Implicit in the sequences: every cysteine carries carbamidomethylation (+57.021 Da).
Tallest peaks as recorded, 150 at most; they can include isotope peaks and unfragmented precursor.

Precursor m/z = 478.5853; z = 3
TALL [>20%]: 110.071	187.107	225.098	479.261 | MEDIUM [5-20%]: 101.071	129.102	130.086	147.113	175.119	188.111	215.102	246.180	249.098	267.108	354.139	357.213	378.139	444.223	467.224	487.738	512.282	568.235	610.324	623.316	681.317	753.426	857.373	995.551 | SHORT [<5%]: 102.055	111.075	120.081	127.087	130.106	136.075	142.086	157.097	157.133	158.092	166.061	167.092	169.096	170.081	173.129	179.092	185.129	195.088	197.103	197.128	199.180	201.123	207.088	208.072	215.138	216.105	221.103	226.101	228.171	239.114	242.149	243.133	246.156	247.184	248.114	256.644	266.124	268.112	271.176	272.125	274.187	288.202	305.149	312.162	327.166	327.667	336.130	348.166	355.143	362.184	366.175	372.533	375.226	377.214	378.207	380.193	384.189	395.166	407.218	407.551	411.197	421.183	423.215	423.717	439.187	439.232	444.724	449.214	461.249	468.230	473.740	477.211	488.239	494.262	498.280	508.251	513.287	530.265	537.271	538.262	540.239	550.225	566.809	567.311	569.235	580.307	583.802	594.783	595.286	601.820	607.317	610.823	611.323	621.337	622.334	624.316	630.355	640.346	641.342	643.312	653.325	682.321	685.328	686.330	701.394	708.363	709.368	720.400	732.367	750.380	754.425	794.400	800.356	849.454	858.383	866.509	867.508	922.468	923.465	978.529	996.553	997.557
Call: DVSHEIIQHEVK (99%)
PTMs: none; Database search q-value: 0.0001; Organism: Homo sapiens; Observed mass: 1432.734 Da; Order taken from the database: D1-V2
Identified fragments: 101.071 [imm Q], 102.055 [imm E], 110.071 [imm H], 111.075 [imm H M+1], 129.102 [y1-H2O], 130.086 [y1-NH3], 130.106 [y1-H2O M+1], 147.113 [y1], 187.107 [a2], 188.111 [a2 M+1], 197.103 [SH-CO internal], 207.088 [SH-H2O internal], 215.102 [b2], 215.138 [EI-CO internal], 216.105 [b2 M+1], 225.098 [SH internal], 226.101 [SH internal M+1], 228.171 [y2-H2O], 239.114 [HE-CO internal], 242.149 [IQ internal], 243.133 [EI internal], 246.180 [y2], 247.184 [y2 M+1], 249.098 [HE-H2O internal], 256.644 [y4++], 266.124 [QH internal], 267.108 [HE internal], 268.112 [HE internal M+1], 312.162 [y5-NH3++], 336.130 [SHE-H2O internal], 348.166 [HEV-H2O internal], 354.139 [SHE internal], 355.143 [SHE internal M+1], 357.213 [y3-H2O], 362.184 [HEI-H2O internal], 366.175 [HEV internal], 375.226 [y3], 377.214 [y6++], 378.207 [y9+++], 380.193 [HEI internal], 395.166 [QHE internal], 407.218 [y10+++], 407.551 [y10+++ M+1], 411.197 [a4], 421.183 [b4-H2O], 439.187 [b4], 467.224 [SHEI internal], 468.230 [SHEI internal M+1], 498.280 [y8++], 508.251 [IQHE internal], 512.282 [y4], 513.287 [y4 M+1], 530.265 [b9++], 540.239 [a5], 550.225 [b5-H2O], 566.809 [y9++], 567.311 [y9++ M+1], 568.235 [b5], 569.235 [b5 M+1], 594.783 [b10++], 595.286 [b10++ M+1], 610.324 [y10++], 610.823 [y10++ M+1], 611.323 [y10++ M+2], 622.334 [y5-H2O], 623.316 [y5-NH3], 624.316 [y5-NH3 M+1], 640.346 [y5], 653.325 [a6], 681.317 [b6], 682.321 [b6 M+1], 753.426 [y6], 754.425 [y6 M+1], 794.400 [b7], 866.509 [y7], 867.508 [y7 M+1], 922.468 [b8], 923.465 [b8 M+1], 978.529 [y8-NH3], 995.551 [y8], 996.553 [y8 M+1], 997.557 [y8 M+2]

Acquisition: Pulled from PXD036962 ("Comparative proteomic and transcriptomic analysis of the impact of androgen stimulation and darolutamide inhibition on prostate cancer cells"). The sample was obtained from Homo sapiens. Conditions of this sample: strain: VCaP; material: prostate cancer cell line. Enzyme used for proteolysis: trypsin. The mass spectrometer used was Q Exactive Plus, with HCD as the fragmentation method.